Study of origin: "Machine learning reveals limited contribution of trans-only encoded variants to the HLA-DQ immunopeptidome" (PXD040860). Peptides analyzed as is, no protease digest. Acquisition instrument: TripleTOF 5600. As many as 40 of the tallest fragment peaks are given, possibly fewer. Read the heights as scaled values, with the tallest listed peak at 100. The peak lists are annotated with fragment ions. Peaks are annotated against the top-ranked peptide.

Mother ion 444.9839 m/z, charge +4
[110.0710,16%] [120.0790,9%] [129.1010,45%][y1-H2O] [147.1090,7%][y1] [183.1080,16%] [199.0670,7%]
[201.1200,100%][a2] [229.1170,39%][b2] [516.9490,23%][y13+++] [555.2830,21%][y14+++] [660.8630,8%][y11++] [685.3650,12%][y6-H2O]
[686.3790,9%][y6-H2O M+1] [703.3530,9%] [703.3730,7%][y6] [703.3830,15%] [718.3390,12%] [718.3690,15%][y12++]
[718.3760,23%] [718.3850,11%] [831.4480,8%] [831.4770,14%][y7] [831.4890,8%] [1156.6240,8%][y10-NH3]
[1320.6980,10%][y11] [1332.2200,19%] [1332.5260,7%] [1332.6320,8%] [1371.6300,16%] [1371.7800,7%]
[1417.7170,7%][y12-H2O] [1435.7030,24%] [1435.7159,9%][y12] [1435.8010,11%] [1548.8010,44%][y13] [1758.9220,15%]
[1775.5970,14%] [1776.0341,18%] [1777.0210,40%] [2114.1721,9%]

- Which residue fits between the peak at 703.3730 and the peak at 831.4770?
  The interval measures 128.1040 and matches lysine (K), residue mass 128.0950.

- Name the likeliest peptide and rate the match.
  LDLDM(ox)QTIKDNQAKK
Conf.: confident, 99%

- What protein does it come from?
  Cholesterol transporter ABCA5 (ABCA5, Q8WWZ7), residues 600 to 614.

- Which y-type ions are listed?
  y1, y6, y7, y11, y12, y13 and y14.